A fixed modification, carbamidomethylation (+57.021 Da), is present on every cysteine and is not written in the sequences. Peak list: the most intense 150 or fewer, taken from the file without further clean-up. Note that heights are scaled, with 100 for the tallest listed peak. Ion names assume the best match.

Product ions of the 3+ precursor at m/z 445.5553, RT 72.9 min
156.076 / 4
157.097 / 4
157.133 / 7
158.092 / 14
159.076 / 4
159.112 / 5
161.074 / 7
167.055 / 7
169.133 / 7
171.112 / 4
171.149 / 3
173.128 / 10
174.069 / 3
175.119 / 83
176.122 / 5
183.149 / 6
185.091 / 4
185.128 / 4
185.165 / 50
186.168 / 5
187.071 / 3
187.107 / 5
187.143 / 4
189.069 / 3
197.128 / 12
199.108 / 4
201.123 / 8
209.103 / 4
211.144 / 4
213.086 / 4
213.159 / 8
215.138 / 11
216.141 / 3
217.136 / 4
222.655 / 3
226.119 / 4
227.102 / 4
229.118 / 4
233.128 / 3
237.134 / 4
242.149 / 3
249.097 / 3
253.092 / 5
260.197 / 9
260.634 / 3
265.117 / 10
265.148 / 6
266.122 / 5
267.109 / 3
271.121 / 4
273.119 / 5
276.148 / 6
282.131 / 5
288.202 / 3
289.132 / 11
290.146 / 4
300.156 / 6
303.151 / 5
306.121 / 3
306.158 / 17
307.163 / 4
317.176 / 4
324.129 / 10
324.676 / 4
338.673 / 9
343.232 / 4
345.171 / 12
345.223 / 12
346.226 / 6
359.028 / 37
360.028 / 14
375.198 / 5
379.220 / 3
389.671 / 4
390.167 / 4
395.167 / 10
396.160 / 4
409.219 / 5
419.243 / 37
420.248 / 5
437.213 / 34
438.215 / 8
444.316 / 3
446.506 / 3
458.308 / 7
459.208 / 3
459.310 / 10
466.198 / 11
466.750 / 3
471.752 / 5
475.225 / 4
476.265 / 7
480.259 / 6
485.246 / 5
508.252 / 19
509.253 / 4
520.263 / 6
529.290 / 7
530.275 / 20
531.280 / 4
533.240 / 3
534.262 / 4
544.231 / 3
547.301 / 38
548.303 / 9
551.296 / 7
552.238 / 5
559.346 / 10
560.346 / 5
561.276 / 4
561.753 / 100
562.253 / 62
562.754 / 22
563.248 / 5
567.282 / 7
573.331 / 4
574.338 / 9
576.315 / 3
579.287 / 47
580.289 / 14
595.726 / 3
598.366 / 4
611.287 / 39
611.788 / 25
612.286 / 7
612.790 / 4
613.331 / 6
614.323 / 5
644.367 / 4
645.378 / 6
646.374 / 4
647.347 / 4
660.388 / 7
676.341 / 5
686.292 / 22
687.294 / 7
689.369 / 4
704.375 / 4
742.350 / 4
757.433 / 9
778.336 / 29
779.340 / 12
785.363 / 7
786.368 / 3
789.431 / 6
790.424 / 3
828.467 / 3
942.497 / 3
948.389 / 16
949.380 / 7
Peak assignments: 175.119 is y1, 290.146 is y2, 437.213 is y3, 552.238 is y4, 778.336 is y6, 389.671 is y6++, 533.240 is y8++, 561.753 is y9++, 611.287 is y10++, 213.159 is b2, 158.092 is y1-NH3, 273.119 is y2-NH3, 459.208 is y7-NH3++, 185.165 is a2, 345.171 is int GMR, 176.122 is y1 isotope, 186.168 is a2 isotope, 438.215 is y3 isotope, 562.253 is y9++ isotope, 562.754 is y9++ 2nd isotope, 611.788 is y10++ isotope, 612.286 is y10++ 2nd isotope, 612.790 is y10++ 3rd isotope, 779.340 is y6 isotope
Possible peptides:
  LVGMRPEDFDR (confidence 0.99)
Modifications: none
Elemental formula: C57H91N17O18S
Monoisotopic mass: 1333.6449 Da
Cleavages seen: 8 of 10
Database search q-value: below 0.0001
Protein match: Acetyltransferase, GNAT family (SPO2273, Q5LR58)
Observed mass: 1333.644 Da
Residues the ladder does not order: M4-R5, P6-E7
Looks chimeric with: LADHAAPLQIMR (3+), giving 185.128 is b2, 300.156 is b3, 306.158 is y2, 419.243 is y3, 508.252 is b5, 547.301 is y4, 579.287 is b6, 660.388 is y5, 676.341 is b7, 757.433 is y6

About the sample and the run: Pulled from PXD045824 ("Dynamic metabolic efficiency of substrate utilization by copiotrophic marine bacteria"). Species in the dataset: Alteromonas macleodii and Ruegeria pomeroyi DSS-3. Protein extracts, tryptic digest; trap and C18 Reprosil-Gold nanoLC column, 190 min formic acid/acetonitrile gradient; Orbitrap Fusion, orbitrap MS1 at 240000 resolution, data-dependent ion-trap MS/MS, label-free. Digestion: trypsin. These spectra were measured on Orbitrap Fusion.